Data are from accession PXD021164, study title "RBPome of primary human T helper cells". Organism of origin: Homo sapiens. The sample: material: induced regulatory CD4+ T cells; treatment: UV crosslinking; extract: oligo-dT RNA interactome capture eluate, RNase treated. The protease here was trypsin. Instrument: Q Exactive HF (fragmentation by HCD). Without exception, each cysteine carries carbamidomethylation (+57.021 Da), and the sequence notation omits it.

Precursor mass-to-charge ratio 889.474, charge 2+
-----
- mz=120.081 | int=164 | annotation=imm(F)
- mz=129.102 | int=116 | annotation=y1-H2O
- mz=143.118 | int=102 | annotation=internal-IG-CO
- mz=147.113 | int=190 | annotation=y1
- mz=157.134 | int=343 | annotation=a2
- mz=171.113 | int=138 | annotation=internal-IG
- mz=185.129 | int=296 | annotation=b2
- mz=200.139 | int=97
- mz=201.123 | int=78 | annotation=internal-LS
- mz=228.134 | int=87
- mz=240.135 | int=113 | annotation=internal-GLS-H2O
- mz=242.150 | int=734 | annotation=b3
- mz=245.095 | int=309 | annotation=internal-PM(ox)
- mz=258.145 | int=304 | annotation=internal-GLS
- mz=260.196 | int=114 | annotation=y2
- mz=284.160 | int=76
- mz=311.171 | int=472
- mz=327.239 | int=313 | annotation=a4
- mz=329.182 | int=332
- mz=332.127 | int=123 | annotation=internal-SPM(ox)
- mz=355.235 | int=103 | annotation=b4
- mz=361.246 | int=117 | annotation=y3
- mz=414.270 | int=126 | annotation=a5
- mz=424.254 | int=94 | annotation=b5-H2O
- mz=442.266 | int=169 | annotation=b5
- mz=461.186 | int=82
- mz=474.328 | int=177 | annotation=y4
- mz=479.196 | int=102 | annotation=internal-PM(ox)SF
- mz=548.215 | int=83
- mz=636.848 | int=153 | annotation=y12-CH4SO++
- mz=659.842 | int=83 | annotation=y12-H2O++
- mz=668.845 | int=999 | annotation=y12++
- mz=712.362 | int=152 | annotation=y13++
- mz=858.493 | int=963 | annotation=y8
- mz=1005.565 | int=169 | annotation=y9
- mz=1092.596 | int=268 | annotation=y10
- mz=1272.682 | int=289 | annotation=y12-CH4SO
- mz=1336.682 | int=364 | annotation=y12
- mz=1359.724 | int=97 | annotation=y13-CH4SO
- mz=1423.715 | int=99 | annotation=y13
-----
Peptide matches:
1) AIGLSPM(ox)SFPTADLTLK - 99%
Mods: oxidation on M7 | Chemical formula: C80H132N18O25S | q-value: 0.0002 | From protein: Protein PRRC2B (PRRC2B, Q5JSZ5) | Species: Homo sapiens